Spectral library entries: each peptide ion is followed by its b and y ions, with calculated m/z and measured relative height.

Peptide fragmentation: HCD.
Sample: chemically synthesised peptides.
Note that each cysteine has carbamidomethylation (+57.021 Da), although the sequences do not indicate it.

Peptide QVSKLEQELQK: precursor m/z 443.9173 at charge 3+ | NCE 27
	138.089;30 [y2++]
	147.113;310 [y1]
	228.134;70 [b2]
	275.171;130 [y2]
	315.166;20 [b3]
	387.703;10 [y6++]
	388.255;270 [y3]
	443.261;70 [b4]
	444.245;160 [y7++]
	508.293;140 [y8++]
	517.298;320 [y4]
	528.290;80 [b9++]
	551.809;999 [y9++]
	592.320;70 [b10++]
	601.343;120 [y10++]
	645.357;280 [y5]
	685.388;90 [b6]
	774.399;210 [y6]
	887.483;250 [y7]

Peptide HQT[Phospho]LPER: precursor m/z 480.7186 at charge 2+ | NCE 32
	175.119;829 [y1]
	266.125;999 [b2]
	401.214;689 [y3]
	447.139;100 [b3]
	514.298;779 [y4]

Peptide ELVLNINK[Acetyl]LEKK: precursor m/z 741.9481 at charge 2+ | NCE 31
	147.113;100 [y1]
	243.134;979 [b2]
	275.208;170 [y2]
	342.202;500 [b3]
	404.250;80 [y3]
	455.286;50 [b4]
	514.809;180 [y8++]
	517.334;80 [y4]
	569.329;70 [b5]
	571.351;490 [y9++]
	620.885;529 [y10++]
	677.427;70 [y11++]
	682.413;30 [b6]
	687.440;90 [y5]
	801.483;480 [y6]
	914.567;430 [y7]
	966.562;20 [b8]
	1028.610;999 [y8]
	1079.646;20 [b9]
	1141.694;959 [y9]
	1240.762;290 [y10]

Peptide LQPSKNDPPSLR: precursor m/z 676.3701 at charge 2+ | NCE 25
	175.119;20 [y1]
	242.150;220 [b2]
	463.756;20 [y8++]
	472.288;10 [y4]
	555.799;999 [y10++]
	569.341;909 [y5]
	619.828;20 [y11++]
	668.373;30 [b6]
	684.367;20 [y6]
	783.400;470 [b7]
	798.410;50 [y7]
	1013.537;20 [y9]
	1110.590;400 [y10]

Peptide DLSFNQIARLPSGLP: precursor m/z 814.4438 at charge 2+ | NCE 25
	116.071;749 [y1]
	229.118;110 [b2]
	229.155;130 [y2]
	286.176;30 [y3]
	316.150;150 [b3]
	373.208;10 [y4]
	463.219;30 [b4]
	470.261;549 [y5]
	523.275;240 [b9++]
	577.262;60 [b5]
	579.817;150 [b10++]
	583.345;190 [y6]
	628.343;90 [b11++]
	656.872;40 [y12++]
	671.859;70 [b12++]
	700.370;909 [b13++]
	705.320;150 [b6]
	739.446;270 [y7]
	756.912;999 [b14++]
	810.483;430 [y8]
	818.404;120 [b7]
	889.441;60 [b8]
	923.567;230 [y9]
	1045.542;250 [b9]
	1051.626;130 [y10]
	1158.627;809 [b10]
	1165.669;170 [y11]
	1312.737;20 [y12]
	1342.711;60 [b12]
	1399.733;220 [b13]
	1512.817;330 [b14]

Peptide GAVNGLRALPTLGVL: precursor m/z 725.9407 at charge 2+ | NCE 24
	132.102;48 [y1]
	231.170;95 [y2]
	525.806;48 [b11++]
	582.348;95 [b12++]
	599.376;476 [y6]
	610.859;999 [b13++]
	660.393;428 [b14++]
	852.505;714 [b9]
	1050.605;95 [b11]
	1163.690;143 [b12]
	1220.711;333 [b13]

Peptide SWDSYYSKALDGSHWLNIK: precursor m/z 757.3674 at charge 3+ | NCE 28
	147.113;102 [y1]
	260.197;61 [y2]
	274.119;673 [b2]
	374.240;82 [y3]
	389.146;245 [b3]
	405.735;61 [y6++]
	449.251;20 [y7++]
	476.178;82 [b4]
	477.761;285 [y8++]
	487.324;102 [y4]
	535.275;41 [y9++]
	591.817;41 [y10++]
	627.336;61 [y11++]
	639.241;20 [b5]
	673.403;143 [y5]
	691.383;61 [y12++]
	734.899;204 [y13++]
	799.350;61 [b14++]
	810.462;61 [y6]
	816.431;347 [y14++]
	892.389;41 [b15++]
	897.494;20 [y7]
	897.962;204 [y15++]
	941.478;387 [y16++]
	954.516;143 [y8]
	998.992;999 [y17++]
	1005.953;82 [b17++]
	1062.495;61 [b18++]
	1069.542;122 [y9]
	1088.468;41 [b9]
	1092.031;20 [y18++]
	1182.627;82 [y10]
	1253.664;82 [y11]
	1316.579;61 [b11]

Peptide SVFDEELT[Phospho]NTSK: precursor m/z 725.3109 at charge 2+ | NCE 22
	147.113;70 [y1]
	187.108;420 [b2]
	234.145;170 [y2]
	334.176;170 [b3]
	335.193;90 [y3]
	449.203;100 [b4]
	578.246;110 [b5]
	630.249;170 [y5]
	632.261;999 [y10++]
	681.795;50 [y11++]
	707.288;200 [b6]
	743.333;180 [y6]
	820.372;60 [b7]
	872.376;150 [y7]
	1001.419;180 [y8]
	1116.446;400 [y9]
	1216.477;60 [b10]
	1263.514;619 [y10]

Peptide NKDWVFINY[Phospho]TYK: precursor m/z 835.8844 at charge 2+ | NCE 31
	147.113;100 [y1]
	243.145;260 [b2]
	310.176;100 [y2]
	358.172;450 [b3]
	411.224;110 [y3]
	544.251;170 [b4]
	630.776;10 [b9++]
	643.320;200 [b5]
	654.253;160 [y4]
	768.296;440 [y5]
	778.863;130 [y11++]
	790.388;80 [b6]
	881.380;340 [y6]
	903.472;60 [b7]
	1017.515;10 [b8]
	1028.449;999 [y7]
	1127.517;460 [y8]
	1260.545;10 [b9]
	1313.597;430 [y9]
	1361.593;20 [b10]
	1428.624;370 [y10]

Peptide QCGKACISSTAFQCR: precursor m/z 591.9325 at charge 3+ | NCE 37
	175.119;370 [y1]
	289.096;50 [b2]
	335.150;270 [y2]
	463.208;420 [y3]
	545.250;120 [b5]
	610.277;999 [y4]
	681.314;939 [y5]
	782.361;509 [y6]
	869.393;779 [y7]
	956.425;799 [y8]
	1069.510;130 [y9]
	1229.540;50 [y10]
	1300.577;60 [y11]

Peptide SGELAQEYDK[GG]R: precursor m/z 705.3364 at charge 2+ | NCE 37
	145.061;330 [b2]
	175.119;220 [y1]
	274.103;999 [b3]
	387.187;150 [b4]
	417.257;849 [y2]
	458.225;90 [b5]
	532.284;170 [y3]
	695.347;480 [y4]
	824.390;579 [y5]
	952.448;629 [y6]
	1023.485;899 [y7]
	1136.569;140 [y8]

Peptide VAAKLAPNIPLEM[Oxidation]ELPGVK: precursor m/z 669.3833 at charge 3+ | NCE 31
	147.113;130 [y1]
	171.113;100 [b2]
	242.150;10 [b3]
	246.181;30 [y2]
	303.203;50 [y3]
	326.213;80 [b7++]
	370.245;70 [b4]
	383.235;120 [b8++]
	400.255;779 [y4]
	439.777;40 [b9++]
	483.329;140 [b5]
	513.340;130 [y5]
	516.276;30 [y9++]
	554.366;480 [b6]
	564.802;999 [y10++]
	621.344;40 [y11++]
	642.382;100 [y6]
	651.419;40 [b7]
	765.462;939 [b8]
	789.417;150 [y7]
	878.546;490 [b9]
	918.460;290 [y8]
	1031.544;170 [y9]
	1128.597;589 [y10]

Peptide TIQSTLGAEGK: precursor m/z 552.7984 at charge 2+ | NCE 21
	204.134;70 [y2]
	215.139;739 [b2]
	333.177;50 [y3]
	343.198;250 [b3]
	404.214;30 [y4]
	430.230;50 [b4]
	445.733;959 [y9++]
	461.235;220 [y5]
	502.275;70 [y10++]
	531.277;30 [b5]
	574.320;130 [y6]
	644.361;30 [b6]
	675.367;100 [y7]
	701.383;10 [b7]
	762.399;460 [y8]
	772.420;10 [b8]
	890.458;999 [y9]
	901.463;20 [b9]

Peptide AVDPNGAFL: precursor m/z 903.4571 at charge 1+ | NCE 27
	286.140;110 [b3]
	497.235;50 [b5]
	554.257;150 [b6]
	618.325;999 [y6]
	625.294;909 [b7]
	733.352;360 [y7]
	772.362;480 [b8]